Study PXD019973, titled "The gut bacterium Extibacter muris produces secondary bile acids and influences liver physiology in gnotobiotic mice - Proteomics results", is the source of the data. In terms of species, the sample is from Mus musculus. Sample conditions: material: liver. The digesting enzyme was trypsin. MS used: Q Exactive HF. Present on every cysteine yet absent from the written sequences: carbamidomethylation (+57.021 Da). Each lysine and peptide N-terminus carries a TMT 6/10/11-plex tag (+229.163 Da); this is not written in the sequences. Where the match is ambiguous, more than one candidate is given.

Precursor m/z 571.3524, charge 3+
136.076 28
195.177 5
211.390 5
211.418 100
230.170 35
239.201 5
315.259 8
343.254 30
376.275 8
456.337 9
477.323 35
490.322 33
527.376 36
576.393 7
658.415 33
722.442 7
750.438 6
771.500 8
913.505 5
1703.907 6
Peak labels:
* 136.076 = imm(Y)
* 230.170 = intact tag
* 315.259 = a1
* 343.254 = b1
* 376.275 = y1
* 456.337 = b2
* 477.323 = y2
* 527.376 = b3
* 576.393 = y3
* 658.415 = b4
* 771.500 = b5
Proposed peptides:
1. LLAMLTTYVTK - 99%
Formula: C74[13C]8H140N14[15N]2O20S; Error: -0.3 ppm; Backbone bonds with an ion: 8 of 10; From protein: Protein C19orf12 homolog (Q8WUR0); Position in protein: 121-131; Taxon: Mus musculus; Observed mass: 1711.035 Da